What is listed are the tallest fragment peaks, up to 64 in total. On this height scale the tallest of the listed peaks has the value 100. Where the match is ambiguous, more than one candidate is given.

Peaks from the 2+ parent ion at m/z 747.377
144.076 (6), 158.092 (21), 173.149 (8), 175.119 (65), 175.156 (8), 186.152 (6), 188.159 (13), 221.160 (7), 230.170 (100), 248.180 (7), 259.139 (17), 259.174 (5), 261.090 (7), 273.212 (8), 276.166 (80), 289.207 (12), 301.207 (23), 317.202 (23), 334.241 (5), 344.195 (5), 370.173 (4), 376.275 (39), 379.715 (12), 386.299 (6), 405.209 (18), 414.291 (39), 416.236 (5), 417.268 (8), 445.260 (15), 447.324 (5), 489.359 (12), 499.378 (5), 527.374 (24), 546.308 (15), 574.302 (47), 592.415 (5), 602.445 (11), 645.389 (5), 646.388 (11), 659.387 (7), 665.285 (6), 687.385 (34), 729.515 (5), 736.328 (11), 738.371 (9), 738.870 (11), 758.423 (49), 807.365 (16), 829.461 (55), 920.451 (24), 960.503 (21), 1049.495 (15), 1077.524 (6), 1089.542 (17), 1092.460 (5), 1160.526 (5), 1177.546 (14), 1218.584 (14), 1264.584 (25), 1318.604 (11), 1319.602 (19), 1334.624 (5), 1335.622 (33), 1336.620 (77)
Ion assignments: 158.09 y1-NH3; 175.12 y1; 230.17 tag ion; 259.14 y2-NH3; 261.09 ME internal; 276.17 y2; 289.21 a1; 317.20 b1; 405.21 y3; 417.27 a2; 445.26 b2; 546.31 a3; 574.30 b3; 659.39 a4; 665.29 y5; 687.39 b4; 736.33 y6; 738.37 parent-H2O^2+; 738.87 parent-H2O^2+ M+1; 758.42 b5; 807.37 y7; 829.46 b6; 920.45 y8; 960.50 b7; 1049.50 y9; 1089.54 b8; 1160.53 y10-NH3; 1177.55 y10; 1218.58 b9
Leading candidate: [TMT6plex]-SQELAAMEETR
Chance of being right: 0.99
PTMs: a TMT 6/10/11-plex tag on the N-terminus | Intensity explained: 61% | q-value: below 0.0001 | Taxon: Homo sapiens | Neutral mass: 1492.739 Da | Order not shown by the fragments: none

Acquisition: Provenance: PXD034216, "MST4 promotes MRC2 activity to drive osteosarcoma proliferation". Species of origin: Homo sapiens. Sample conditions: strain: SaOS-2; material: osteosarcoma cells; tmt mix: MST4 overexpression and empty vector control, three replicates each. The digest was prepared with trypsin. Mass spectrometer Orbitrap Fusion, fragmentation HCD.